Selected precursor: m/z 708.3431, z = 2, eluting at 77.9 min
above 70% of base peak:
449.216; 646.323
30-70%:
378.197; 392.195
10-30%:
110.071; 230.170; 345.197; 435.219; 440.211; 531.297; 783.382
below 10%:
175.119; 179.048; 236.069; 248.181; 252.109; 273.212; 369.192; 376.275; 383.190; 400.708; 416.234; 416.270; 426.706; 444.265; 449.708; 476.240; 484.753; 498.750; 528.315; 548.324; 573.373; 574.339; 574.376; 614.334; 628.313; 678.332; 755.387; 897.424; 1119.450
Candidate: (+229.16)-DVSDHNVALGC(+57.02) (very high, 99%)
Modified residues: a TMT 6/10/11-plex tag on the N-terminus and carbamidomethylation on C11
Chemical formula: C55[13C]4H95N16[15N]O21S
Theoretical neutral mass: 1414.6714 Da
Precursor error: +0.2 ppm
Explained intensity: 76%
Bond coverage: 9 of 10
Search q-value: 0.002
Precursor neutral mass: 1414.672 Da
Specificity: one end was not made by the enzyme
Labelled peaks: 646.323 [b4]; 449.216 [b6++]; 392.195 [b5++]; 110.071 [immonium H]; 230.170 [whole tag]; 783.382 [b5]; 531.297 [b3]; 345.197 [b1]; 440.211 [b6-H2O++]; 498.750 [b7++]; 236.069 [y2]; 179.048 [y1]; 897.424 [b6]; 444.265 [b2]; 383.190 [b5-H2O++]; 252.109 [HN internal]; 755.387 [a5]; 416.270 [a2]; 628.313 [b4-H2O]

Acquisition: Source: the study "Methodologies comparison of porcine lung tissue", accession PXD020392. The sample analysed here came from Sus scrofa domesticus. The study compares lung proteomes of control pigs and pigs that breathed hydrogen sulfide, using this as a test case for MS2, SPS-MS3 and real-time-search MS3 acquisition of TMT-labelled peptides. All conditions are pooled in one TMT 11-plex, so each run holds a mix of control and H2S samples and differs only in acquisition method. Lung proteins extracted by boiling in SDS/NP-40 lysis buffer, BCA and in-gel quantitation, TMT 11-plex labelling, peptide fractionation, Orbitrap LC-MS with MS2, SPS-MS3 or RTS-MS3 acquisition. The sample: material: lung tissue; tmt mix: control and hydrogen sulfide inhalation lung samples; fraction: fraction 4. Cleaved with trypsin. Data were collected with HCD fragmentation on Orbitrap Fusion Lumos.